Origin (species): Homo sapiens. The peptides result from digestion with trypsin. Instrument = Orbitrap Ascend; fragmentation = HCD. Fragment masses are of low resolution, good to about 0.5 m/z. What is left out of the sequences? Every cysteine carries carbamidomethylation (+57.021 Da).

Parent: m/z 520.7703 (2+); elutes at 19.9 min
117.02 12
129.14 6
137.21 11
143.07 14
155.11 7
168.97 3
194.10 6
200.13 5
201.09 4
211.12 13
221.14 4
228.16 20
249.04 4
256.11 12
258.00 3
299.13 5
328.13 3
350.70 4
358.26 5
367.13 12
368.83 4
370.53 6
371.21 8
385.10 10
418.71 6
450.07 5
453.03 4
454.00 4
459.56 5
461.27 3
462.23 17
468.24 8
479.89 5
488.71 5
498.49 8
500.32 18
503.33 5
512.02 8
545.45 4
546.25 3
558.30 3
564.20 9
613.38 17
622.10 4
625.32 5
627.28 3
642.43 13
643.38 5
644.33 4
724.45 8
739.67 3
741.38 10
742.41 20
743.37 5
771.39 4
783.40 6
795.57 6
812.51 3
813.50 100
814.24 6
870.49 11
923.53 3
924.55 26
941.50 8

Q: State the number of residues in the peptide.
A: 9 residues in total.

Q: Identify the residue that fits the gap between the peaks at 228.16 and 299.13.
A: Peak-to-peak difference 70.97; matches alanine (A), residue mass 71.04.

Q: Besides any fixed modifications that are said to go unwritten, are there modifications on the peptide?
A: Yes. Reportable: a heavy SILAC label on K9.

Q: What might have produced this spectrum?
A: VQAELDETK(+8.01) - 99%

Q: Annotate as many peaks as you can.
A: y1 155.11; y2 256.11; y4 500.32; y5 613.38; y6 742.41; y7 813.50; y8 941.50; b2 228.16; b3 299.13; y1-H2O 137.21; y6-H2O 724.45; y8-H2O 923.53; y8-NH3 924.55; y8-H2O++ 462.23; b2-NH3 211.12; a2 200.13; y6 isotope 743.37

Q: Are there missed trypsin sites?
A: No missed cleavages.